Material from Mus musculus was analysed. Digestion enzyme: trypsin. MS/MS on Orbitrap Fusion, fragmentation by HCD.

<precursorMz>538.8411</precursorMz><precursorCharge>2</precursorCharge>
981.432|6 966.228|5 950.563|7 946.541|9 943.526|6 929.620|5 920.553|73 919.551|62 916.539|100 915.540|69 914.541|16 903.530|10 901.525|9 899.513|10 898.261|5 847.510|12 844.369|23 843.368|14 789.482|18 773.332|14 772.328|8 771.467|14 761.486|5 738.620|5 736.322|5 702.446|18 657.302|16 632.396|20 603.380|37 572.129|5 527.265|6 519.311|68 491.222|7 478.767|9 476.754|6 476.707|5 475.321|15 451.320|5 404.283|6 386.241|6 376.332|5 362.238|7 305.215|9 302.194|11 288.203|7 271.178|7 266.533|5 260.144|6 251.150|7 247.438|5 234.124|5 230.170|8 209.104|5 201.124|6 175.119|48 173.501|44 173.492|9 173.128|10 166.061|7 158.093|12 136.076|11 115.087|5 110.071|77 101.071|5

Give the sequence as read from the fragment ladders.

The precursor m/z of 538.8411 at charge 2+ translates to a neutral mass of 1075.668 Da.

Series: b; read from: N-terminus; start: a proton (1.007):
b1 362.238: +361.231 = G with the terminal +304.21
b2 475.321: +113.083 = L/I
b3 603.380: +128.059 = Q
b4 702.446: +99.066 = V
b5 789.482: +87.036 = S
Last b ion to whole peptide (MH+, less water): 269.18 = a mass that would fit L/I + R

The steps fix [+304.2071]-GLQVS<gap 269.18>, where a mass stands for residues that they leave open. L is written for L/I.

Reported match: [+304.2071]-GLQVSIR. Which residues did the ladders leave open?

The gap of 269.18 is IR, calculated 269.185.
Its calculated mass is 1075.667 Da, and the precursor gives 1075.668.

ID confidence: confident
Fragment assignments:
* 175.119 = y1
* 288.203 = y2
* 362.238 = b1
* 475.321 = b2
* 603.380 = b3
* 702.446 = b4
* 789.482 = b5
* 158.093 = y1-17
* 271.178 = y2-17
* 771.467 = b5-18
* 761.486 = a5
* 101.071 = imm Q
* 305.215 = intact tag